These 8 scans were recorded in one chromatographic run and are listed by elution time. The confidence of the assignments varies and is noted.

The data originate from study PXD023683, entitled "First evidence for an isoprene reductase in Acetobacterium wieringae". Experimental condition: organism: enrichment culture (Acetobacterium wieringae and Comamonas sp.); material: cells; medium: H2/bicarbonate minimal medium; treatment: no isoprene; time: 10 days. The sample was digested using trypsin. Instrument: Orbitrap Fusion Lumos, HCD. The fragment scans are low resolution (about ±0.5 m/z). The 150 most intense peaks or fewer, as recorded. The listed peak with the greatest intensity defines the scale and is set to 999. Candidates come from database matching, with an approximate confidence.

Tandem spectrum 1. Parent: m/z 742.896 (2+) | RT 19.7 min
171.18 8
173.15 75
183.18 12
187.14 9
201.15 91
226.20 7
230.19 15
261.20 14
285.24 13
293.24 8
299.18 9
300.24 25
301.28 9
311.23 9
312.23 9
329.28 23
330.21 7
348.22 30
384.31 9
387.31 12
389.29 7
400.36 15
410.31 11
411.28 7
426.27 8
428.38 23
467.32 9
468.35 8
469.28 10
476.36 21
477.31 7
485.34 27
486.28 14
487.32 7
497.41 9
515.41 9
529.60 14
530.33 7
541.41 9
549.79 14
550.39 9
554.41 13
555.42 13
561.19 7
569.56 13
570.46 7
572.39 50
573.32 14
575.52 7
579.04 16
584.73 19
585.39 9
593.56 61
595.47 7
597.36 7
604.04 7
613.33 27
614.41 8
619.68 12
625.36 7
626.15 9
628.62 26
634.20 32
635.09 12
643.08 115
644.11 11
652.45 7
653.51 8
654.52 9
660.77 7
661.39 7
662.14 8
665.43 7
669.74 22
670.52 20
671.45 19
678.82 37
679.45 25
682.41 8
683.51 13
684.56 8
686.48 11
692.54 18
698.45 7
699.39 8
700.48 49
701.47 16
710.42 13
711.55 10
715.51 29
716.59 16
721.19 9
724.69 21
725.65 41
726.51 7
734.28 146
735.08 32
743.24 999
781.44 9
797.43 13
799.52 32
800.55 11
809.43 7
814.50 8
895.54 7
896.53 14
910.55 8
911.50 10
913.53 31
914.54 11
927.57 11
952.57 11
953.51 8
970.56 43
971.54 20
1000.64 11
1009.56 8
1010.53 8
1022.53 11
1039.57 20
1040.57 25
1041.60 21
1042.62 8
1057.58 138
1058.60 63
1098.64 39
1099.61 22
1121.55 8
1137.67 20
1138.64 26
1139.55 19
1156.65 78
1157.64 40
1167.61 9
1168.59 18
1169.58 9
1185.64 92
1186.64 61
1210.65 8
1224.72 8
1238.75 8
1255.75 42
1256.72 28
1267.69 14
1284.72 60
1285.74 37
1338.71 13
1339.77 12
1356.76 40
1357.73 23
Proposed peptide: KTVVSGNQVSHSNK
Confidence: almost certain
Other possibilities: none found
Modifications: none
Formula: C61H105N21O22
Theoretical neutral mass: 1483.7743 Da
Explained intensity: 30%
Bond coverage: 12 of 13
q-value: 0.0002
Peak assignments:
- 230.19: b2
- 261.20: y2
- 311.23: b3-H2O
- 329.28: b3
- 348.22: y3
- 410.31: b4-H2O
- 428.38: b4
- 467.32: y4-H2O
- 485.34: y4
- 497.41: b5-H2O
- 515.41: b5
- 529.60: y10^2
- 554.41: b6-H2O
- 579.04: y11^2
- 628.62: y12^2
- 653.51: y6-H2O
- 671.45: y6
- 686.48: b7
- 734.28: prec-H2O^2
- 781.44: y7-H2O
- 797.43: b8-NH3
- 799.52: y7
- 800.55: y7 iso1
- 814.50: b8
- 913.53: y8
- 914.54: y8 iso1
- 952.57: y9-H2O
- 970.56: y9
- 971.54: y9 iso1
- 1000.64: b10
- 1039.57: y10-H2O
- 1040.57: y10-NH3
- 1041.60: y10-NH3 iso1
- 1057.58: y10
- 1058.60: y10 iso1
- 1137.67: b11
- 1138.64: y11-H2O
- 1139.55: y11-H2O iso1
- 1156.65: y11
- 1157.64: y11 iso1
- 1224.72: b12
- 1238.75: y12-NH3
- 1255.75: y12
- 1256.72: y12 iso1
- 1338.71: b13
- 1356.76: y13
- 1357.73: y13 iso1

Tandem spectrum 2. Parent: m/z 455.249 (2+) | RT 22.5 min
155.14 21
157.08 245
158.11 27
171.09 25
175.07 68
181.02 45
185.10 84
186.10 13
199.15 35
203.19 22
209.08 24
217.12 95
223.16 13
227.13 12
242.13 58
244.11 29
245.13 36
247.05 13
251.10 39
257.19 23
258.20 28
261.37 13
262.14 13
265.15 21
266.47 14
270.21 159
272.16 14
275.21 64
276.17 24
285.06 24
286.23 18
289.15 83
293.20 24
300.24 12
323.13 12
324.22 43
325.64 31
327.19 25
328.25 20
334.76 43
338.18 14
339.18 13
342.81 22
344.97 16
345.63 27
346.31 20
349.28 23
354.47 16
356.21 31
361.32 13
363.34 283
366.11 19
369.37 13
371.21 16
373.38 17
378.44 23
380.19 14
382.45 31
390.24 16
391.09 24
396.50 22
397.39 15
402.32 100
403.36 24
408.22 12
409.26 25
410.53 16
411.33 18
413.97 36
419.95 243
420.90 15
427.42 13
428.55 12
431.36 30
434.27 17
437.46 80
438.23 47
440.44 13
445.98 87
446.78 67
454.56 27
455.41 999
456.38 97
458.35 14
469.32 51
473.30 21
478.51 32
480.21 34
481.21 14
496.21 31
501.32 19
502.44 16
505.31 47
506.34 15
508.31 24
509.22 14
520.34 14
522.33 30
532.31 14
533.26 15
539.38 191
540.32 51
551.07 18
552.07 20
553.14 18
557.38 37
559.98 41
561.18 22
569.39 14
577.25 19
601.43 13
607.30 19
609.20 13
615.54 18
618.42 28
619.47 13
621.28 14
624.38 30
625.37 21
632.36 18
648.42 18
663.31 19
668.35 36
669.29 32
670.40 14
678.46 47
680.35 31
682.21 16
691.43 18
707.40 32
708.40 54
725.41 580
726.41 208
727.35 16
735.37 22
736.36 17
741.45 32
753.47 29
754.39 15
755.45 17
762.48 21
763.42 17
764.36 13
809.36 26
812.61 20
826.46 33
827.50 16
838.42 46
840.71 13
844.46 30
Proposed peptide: ALGEHINR
Confidence: almost certain
Other possibilities: none found
Modifications: none
Formula: C38H64N14O12
Theoretical neutral mass: 908.4828 Da
Explained intensity: 38%
Bond coverage: 7 of 7
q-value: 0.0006
Peak assignments:
- 157.08: a2
- 175.07: y1
- 185.10: b2
- 242.13: b3
- 270.21: y4^2
- 289.15: y2
- 363.34: y6^2
- 371.21: b4
- 402.32: y3
- 403.36: y3 iso1
- 419.95: y7^2
- 508.31: b5
- 539.38: y4
- 540.32: y4 iso1
- 621.28: b6
- 668.35: y5
- 708.40: y6-NH3
- 725.41: y6
- 726.41: y6 iso1
- 735.37: b7
- 838.42: y7

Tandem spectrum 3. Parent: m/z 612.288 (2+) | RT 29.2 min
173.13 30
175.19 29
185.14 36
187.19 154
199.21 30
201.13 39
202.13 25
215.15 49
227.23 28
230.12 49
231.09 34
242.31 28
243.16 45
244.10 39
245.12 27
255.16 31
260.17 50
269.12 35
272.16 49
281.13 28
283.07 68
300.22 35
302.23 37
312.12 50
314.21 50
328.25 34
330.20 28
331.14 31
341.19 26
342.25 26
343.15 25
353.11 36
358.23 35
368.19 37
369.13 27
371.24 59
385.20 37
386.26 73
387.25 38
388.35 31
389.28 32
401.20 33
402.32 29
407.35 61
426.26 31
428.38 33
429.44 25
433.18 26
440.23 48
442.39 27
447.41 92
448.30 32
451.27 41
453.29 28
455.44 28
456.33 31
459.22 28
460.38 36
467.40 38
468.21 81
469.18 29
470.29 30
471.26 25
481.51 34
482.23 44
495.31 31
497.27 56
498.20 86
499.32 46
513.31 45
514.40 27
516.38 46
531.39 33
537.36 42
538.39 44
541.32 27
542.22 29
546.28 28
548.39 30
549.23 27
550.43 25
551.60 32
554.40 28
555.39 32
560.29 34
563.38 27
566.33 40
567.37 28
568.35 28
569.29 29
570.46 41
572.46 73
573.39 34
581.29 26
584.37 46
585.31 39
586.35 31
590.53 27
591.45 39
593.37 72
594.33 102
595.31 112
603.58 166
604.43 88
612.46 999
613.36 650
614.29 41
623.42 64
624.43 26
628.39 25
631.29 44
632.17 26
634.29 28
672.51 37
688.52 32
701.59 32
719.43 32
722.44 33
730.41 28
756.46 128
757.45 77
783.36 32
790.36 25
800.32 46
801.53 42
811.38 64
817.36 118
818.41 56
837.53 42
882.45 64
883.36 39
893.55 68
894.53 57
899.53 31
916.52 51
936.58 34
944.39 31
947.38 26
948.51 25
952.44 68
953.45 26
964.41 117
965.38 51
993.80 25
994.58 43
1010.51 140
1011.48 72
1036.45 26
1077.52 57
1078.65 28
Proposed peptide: DNTHYGEFLK
Confidence: almost certain
Other possibilities: none found
Modifications: none
Formula: C55H78N14O18
Theoretical neutral mass: 1222.5619 Da
Explained intensity: 20%
Bond coverage: 7 of 9
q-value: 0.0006
Peak assignments:
- 230.12: b2
- 243.16: y2-NH3
- 260.17: y2
- 331.14: b3
- 389.28: y3-H2O
- 407.35: y3
- 440.23: a4
- 447.41: y7^2
- 451.27: b4-NH3
- 468.21: b4
- 469.18: b4 iso1
- 593.37: y5
- 603.58: prec-H2O^2
- 631.29: b5
- 756.46: y6
- 757.45: y6 iso1
- 800.32: b7-NH3
- 817.36: b7
- 818.41: b7 iso1
- 893.55: y7
- 947.38: b8-NH3
- 964.41: b8
- 965.38: b8 iso1
- 994.58: y8
- 1077.52: b9
- 1078.65: b9 iso1

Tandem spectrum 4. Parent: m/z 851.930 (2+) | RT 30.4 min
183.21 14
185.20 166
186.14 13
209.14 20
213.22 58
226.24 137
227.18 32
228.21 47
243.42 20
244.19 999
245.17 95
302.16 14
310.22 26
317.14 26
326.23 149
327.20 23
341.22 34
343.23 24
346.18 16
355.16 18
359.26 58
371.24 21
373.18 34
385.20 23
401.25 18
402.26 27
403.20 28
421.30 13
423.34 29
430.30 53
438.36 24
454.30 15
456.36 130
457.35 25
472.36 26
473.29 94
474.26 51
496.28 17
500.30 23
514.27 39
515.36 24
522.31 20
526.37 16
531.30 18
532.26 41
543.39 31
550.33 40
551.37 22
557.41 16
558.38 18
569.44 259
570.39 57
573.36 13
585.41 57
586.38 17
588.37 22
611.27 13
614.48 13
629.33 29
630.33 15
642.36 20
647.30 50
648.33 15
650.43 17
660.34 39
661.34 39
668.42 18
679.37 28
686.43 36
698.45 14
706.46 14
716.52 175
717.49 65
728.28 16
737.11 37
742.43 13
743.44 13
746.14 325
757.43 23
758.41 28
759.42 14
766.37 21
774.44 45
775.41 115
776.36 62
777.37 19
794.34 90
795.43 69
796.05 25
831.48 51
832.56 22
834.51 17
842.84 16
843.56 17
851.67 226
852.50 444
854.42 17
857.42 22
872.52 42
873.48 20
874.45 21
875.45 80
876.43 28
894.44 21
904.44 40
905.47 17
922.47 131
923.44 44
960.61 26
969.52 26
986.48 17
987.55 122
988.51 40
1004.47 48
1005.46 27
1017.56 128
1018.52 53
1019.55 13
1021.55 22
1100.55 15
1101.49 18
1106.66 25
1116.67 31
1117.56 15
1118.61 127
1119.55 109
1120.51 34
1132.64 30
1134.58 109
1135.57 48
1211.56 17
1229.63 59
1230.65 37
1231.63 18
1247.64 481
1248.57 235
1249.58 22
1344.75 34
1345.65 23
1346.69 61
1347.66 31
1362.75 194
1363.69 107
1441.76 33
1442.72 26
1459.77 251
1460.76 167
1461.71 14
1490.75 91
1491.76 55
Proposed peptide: IVKDETGEDFPLDPK
Confidence: almost certain
Other possibilities: none found
Modifications: none
Formula: C76H119N17O27
Theoretical neutral mass: 1701.8461 Da
Explained intensity: 57%
Bond coverage: 12 of 14
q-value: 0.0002
Peak assignments:
- 185.20: a2
- 213.22: b2
- 226.24: y2-H2O
- 244.19: y2
- 359.26: y3
- 438.36: b4-H2O
- 456.36: b4
- 457.35: b4 iso1
- 472.36: y4
- 569.44: y5
- 570.39: y5 iso1
- 585.41: b5
- 586.38: b5 iso1
- 686.43: b6
- 716.52: y6
- 717.49: y6 iso1
- 746.14: y13^2
- 831.48: y7
- 832.56: y7 iso1
- 872.52: b8
- 873.48: b8 iso1
- 960.61: y8
- 969.52: b9-H2O
- 987.55: b9
- 988.51: b9 iso1
- 1017.56: y9
- 1018.52: y9 iso1
- 1116.67: b10-H2O
- 1118.61: y10
- 1119.55: y10 iso1
- 1134.58: b10
- 1135.57: b10 iso1
- 1229.63: y11-H2O
- 1247.64: y11
- 1248.57: y11 iso1
- 1362.75: y12
- 1363.69: y12 iso1
- 1441.76: b13-H2O
- 1459.77: b13
- 1460.76: b13 iso1
- 1490.75: y13
- 1491.76: y13 iso1

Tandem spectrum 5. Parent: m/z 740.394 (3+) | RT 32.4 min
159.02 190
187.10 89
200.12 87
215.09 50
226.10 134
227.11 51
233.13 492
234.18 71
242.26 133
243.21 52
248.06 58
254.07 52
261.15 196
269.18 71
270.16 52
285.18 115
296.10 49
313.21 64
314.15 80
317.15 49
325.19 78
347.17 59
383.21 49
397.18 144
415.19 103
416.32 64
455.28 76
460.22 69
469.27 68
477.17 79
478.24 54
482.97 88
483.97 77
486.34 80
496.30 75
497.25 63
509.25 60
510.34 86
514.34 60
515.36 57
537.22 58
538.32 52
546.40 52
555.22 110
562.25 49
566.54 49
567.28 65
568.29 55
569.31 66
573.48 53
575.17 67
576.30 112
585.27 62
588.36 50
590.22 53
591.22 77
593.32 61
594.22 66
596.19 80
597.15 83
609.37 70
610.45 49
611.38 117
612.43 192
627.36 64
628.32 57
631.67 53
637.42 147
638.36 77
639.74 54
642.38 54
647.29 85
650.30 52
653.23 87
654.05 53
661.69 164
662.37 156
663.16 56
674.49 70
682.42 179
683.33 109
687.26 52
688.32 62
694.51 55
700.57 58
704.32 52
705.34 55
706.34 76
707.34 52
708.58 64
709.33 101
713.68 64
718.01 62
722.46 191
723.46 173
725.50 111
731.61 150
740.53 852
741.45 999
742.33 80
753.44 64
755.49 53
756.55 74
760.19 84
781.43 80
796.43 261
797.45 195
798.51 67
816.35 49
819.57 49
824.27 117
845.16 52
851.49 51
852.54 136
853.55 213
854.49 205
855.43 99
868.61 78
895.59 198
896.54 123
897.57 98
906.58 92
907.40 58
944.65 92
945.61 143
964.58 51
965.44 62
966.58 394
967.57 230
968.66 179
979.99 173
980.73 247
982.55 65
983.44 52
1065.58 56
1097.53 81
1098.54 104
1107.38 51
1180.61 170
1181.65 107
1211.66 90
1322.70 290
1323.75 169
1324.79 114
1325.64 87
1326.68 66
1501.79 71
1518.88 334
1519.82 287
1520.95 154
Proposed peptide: FLAGALKPVPQDNSVATYAEK
Confidence: almost certain
Other possibilities: none found
Modifications: none
Formula: C101H159N25O31
Theoretical neutral mass: 2218.1634 Da
Explained intensity: 20%
Bond coverage: 14 of 20
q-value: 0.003
Peak assignments:
- 233.13: a2
- 261.15: b2
- 347.17: y3
- 460.22: b5
- 510.34: y4
- 573.48: b6
- 611.38: y5
- 661.69: y12^2
- 682.42: y6
- 760.19: y14^2
- 781.43: y7
- 824.27: y15^2
- 868.61: y8
- 944.65: y18^2
- 979.99: y19^2
- 982.55: y9
- 983.44: y9 iso1
- 1097.53: y10
- 1322.70: y12
- 1323.75: y12 iso1
- 1518.88: y14
- 1519.82: y14 iso1

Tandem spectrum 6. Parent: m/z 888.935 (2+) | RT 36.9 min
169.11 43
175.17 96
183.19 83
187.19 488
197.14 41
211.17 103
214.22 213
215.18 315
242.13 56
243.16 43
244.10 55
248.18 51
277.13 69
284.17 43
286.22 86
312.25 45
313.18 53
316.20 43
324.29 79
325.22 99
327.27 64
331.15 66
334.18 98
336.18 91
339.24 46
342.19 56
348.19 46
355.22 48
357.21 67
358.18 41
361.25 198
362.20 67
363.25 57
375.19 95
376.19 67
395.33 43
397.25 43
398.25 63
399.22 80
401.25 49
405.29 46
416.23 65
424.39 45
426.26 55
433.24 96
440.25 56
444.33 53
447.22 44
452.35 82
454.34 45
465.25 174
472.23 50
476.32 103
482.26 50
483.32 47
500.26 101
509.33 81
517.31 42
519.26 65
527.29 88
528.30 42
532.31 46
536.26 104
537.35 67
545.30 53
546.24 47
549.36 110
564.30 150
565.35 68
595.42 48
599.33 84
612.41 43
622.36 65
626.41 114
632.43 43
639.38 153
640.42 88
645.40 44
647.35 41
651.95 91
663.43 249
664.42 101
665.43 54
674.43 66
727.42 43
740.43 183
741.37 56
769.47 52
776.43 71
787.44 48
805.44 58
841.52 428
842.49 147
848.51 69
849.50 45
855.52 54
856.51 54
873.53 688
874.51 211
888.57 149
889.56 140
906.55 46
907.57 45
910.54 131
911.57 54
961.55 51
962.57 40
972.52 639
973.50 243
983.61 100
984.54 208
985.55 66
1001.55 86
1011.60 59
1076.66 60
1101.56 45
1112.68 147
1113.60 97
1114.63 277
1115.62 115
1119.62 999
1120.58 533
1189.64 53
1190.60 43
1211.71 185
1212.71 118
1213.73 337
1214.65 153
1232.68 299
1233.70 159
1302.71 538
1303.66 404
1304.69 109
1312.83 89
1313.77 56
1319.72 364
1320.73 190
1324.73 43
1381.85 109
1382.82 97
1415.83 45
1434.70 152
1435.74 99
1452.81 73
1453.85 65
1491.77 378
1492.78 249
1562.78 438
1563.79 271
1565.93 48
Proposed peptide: MGM[+15.9949]EVVLQPINWDTK
Confidence: more likely than not
Other possibilities: M[+15.9949]GMEVVLQPINWDTK (less likely); TLAGDSLFMTTYTAER (less likely)
Peak assignments for the first candidate:
- 248.18: y2
- 336.18: b3
- 363.25: y3
- 447.22: b4-H2O
- 465.25: b4
- 532.31: y4-NH3
- 536.26: a5
- 549.36: y4
- 564.30: b5
- 565.35: b5 iso1
- 663.43: y5 or b6
- 855.52: y7-H2O
- 856.51: y7-NH3
- 873.53: y7
- 874.51: y7 iso1
- 983.61: y8-H2O or b9-H2O
- 984.54: b9-NH3 or y8-NH3
- 1001.55: y8 or b9
- 1114.63: y9 or b10
- 1211.71: b11-NH3
- 1212.71: b11-NH3 iso1
- 1213.73: y10
- 1214.65: y10 iso1
- 1312.83: y11
- 1313.77: y11 iso1

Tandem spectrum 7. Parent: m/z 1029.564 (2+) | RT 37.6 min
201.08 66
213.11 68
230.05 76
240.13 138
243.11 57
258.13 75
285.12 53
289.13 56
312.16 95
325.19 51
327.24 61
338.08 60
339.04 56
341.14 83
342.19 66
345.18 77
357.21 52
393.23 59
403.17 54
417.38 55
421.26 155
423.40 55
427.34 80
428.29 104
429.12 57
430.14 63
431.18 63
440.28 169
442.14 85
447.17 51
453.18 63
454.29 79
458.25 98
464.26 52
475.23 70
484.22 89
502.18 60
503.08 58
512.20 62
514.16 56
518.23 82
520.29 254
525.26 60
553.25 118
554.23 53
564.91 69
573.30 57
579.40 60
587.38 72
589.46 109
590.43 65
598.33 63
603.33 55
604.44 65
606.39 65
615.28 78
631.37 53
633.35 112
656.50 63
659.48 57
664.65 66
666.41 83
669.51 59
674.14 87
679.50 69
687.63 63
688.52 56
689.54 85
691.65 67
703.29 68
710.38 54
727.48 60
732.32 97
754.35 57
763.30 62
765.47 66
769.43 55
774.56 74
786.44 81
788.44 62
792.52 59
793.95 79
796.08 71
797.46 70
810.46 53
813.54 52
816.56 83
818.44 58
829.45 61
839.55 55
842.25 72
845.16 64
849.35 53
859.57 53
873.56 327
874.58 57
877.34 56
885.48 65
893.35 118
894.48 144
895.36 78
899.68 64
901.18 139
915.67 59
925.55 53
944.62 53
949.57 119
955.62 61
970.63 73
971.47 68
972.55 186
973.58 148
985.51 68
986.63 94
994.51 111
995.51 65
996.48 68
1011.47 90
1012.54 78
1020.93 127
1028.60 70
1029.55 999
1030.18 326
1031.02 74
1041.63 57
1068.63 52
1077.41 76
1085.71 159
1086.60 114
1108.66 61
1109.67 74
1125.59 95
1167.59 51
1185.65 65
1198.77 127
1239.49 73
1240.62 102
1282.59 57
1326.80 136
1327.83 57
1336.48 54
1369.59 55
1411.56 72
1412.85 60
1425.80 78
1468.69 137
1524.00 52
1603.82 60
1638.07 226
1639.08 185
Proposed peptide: EKYPDVQLIVGNIATGAAAK
Confidence: almost certain
Other possibilities: none found
Modifications: none
Formula: C92H152N24O29
Theoretical neutral mass: 2057.1157 Da
Explained intensity: 23%
Bond coverage: 12 of 19
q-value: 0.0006
Peak assignments:
- 240.13: b2-H2O
- 258.13: b2
- 289.13: y3
- 393.23: a3
- 403.17: b3-H2O
- 417.38: y5
- 421.26: b3
- 518.23: b4 or y6
- 589.46: y7
- 615.28: b5-H2O
- 633.35: b5
- 732.32: b6
- 816.56: y9
- 873.56: y10
- 874.58: y10 iso1
- 901.18: y18^2
- 972.55: y11
- 1020.93: prec-H2O^2
- 1085.71: y12
- 1185.65: b10
- 1198.77: y13
- 1326.80: y14
- 1327.83: y14 iso1
- 1425.80: y15
- 1638.07: y17
- 1639.08: y17 iso1

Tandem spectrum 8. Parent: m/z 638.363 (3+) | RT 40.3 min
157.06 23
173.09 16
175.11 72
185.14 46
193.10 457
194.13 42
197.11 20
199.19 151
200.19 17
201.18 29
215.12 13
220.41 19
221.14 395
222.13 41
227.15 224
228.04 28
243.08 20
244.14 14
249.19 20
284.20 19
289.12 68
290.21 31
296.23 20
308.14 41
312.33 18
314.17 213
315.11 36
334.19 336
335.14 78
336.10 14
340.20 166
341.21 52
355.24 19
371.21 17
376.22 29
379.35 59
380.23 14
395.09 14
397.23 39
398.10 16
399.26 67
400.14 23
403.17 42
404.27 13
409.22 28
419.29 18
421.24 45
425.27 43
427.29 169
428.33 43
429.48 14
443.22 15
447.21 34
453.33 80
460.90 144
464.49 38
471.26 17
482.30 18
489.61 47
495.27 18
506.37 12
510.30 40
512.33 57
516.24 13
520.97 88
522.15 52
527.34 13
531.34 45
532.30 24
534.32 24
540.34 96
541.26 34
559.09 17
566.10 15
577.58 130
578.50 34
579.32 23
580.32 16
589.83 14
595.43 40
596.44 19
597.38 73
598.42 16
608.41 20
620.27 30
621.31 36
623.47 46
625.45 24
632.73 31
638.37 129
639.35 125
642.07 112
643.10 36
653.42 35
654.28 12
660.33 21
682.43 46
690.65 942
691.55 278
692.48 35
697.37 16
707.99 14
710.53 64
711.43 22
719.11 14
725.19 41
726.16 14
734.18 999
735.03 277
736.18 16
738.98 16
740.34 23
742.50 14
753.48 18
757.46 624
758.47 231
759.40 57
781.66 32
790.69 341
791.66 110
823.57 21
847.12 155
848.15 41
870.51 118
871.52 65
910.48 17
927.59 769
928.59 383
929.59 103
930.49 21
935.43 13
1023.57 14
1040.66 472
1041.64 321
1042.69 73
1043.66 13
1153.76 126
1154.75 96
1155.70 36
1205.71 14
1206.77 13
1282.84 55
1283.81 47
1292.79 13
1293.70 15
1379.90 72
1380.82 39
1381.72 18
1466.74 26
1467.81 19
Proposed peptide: GYLISPEILGLPEKLDR
Confidence: almost certain
Other possibilities: none found
Modifications: none
Formula: C88H145N21O26
Theoretical neutral mass: 1912.0670 Da
Explained intensity: 58%
Bond coverage: 14 of 16
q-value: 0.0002
Peak assignments:
- 175.11: y1
- 193.10: a2
- 221.14: b2
- 334.19: b3
- 403.17: y3
- 404.27: y3 iso1
- 447.21: b4
- 460.90: y12^3
- 464.49: y8^2
- 520.97: y9^2
- 531.34: y4
- 534.32: b5
- 577.58: y10^2
- 642.07: y11^2
- 660.33: y5
- 690.65: y12^2
- 734.18: y13^2
- 757.46: y6
- 758.47: y6 iso1
- 790.69: y14^2
- 847.12: y15^2
- 870.51: y7
- 871.52: y7 iso1
- 927.59: y8
- 1040.66: y9
- 1041.64: y9 iso1
- 1153.76: y10
- 1154.75: y10 iso1
- 1282.84: y11
- 1283.81: y11 iso1
- 1379.90: y12
- 1380.82: y12 iso1